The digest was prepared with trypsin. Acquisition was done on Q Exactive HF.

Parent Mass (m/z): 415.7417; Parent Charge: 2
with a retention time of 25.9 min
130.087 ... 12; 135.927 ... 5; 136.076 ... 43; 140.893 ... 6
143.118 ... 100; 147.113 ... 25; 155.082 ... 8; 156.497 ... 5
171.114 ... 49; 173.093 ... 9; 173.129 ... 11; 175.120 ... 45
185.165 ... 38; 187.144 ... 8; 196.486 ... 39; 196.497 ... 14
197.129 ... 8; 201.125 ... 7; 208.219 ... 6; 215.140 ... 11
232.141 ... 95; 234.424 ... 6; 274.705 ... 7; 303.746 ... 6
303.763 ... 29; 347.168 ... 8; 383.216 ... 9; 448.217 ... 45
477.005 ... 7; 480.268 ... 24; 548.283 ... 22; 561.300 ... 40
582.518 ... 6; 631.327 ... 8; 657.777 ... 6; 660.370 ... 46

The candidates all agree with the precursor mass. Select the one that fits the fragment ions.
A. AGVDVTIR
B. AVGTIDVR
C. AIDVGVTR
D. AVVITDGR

D
How many b and y ions match? 1 for A, 3 for B, 1 for C and 7 for D.

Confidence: 99%
Identified fragments: y_1+ = 175.120; y_2+ = 232.141; y_3+ = 347.168; y_4+ = 448.217; y_5+ = 561.300; y_6+ = 660.370; b_2+ = 171.114; a_2+ = 143.118; int. IT-CO = 187.144; int. IT-H2O = 197.129; int. IT = 215.140